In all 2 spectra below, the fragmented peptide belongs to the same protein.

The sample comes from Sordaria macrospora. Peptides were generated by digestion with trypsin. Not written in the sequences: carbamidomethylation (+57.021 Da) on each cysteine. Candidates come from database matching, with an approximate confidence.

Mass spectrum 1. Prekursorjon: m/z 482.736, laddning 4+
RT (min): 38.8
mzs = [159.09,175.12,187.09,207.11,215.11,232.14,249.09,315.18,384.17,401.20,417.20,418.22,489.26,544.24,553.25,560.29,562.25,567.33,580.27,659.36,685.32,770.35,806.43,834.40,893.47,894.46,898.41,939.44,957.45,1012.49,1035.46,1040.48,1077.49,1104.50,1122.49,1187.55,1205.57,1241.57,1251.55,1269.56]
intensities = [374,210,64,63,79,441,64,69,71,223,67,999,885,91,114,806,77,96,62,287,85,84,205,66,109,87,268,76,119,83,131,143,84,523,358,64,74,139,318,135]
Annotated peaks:
- 175.12: y1 +R
- 232.14: y2 +G
- 418.22: y3 +W
- 489.26: y4 +A
- 560.29: y5 +A
- 659.36: y6 +V
- 806.43: y7 +F
- 249.09: b2 +M(ox)T
- 770.35: b7
- 898.41: b8 +Q
- 1035.46: b9 +H
- 1122.49: b10 +S
- 1269.56: b11 +F
- 215.11: y2-NH3
- 401.20: y3-NH3
- 834.40: b8-CH4SO
- 1104.50: b10-H2O
- 1205.57: b11-CH4SO
- 1251.55: b11-H2O
- 1241.57: a11
- 159.09: immonium W
Candidates:
1) M(ox)TAHEALQHSFVAAWGR | 99%

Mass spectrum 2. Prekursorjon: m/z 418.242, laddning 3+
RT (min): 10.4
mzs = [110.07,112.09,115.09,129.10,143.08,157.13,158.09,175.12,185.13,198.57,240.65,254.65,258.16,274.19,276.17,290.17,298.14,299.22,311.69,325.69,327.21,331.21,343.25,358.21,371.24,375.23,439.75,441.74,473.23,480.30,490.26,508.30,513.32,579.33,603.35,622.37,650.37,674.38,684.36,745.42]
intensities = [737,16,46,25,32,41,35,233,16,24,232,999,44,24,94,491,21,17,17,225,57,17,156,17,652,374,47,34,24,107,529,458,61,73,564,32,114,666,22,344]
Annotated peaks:
- 175.12: y1 +R
- 274.19: y2 +V
- 375.23: y3 +T
- 490.26: y4 +D
- 603.35: y5 +I
- 674.38: y6 +A
- 745.42: y7 +A
- 441.74: y8++ +H
- 258.16: b2 +RT
- 371.24: b3 +L
- 508.30: b4 +H
- 254.65: b4++
- 579.33: b5 +A
- 290.17: b5++
- 650.37: b6 +A
- 325.69: b6++
- 439.75: b8++ +ID
- 158.09: y1-NH3
- 358.21: y3-NH3
- 473.23: y4-NH3
- 343.25: a3
- 480.30: a4
- 115.09: int(AA-CO)
- 143.08: int(AA)
- 157.13: int(AI-CO)
- 185.13: int(AI)
- 110.07: immonium H
- 112.09: immonium R-NH3
Candidates:
1) RTLHAAIDTVR | 99%

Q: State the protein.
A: Protein kinase domain-containing protein (SMACR_08748, A0A8S9A1P5).

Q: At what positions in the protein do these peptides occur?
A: MTAHEALQHSFVAAWGR (266-282), RTLHAAIDTVR (308-318).

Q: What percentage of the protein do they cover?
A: Coverage 6% (28/465 residues).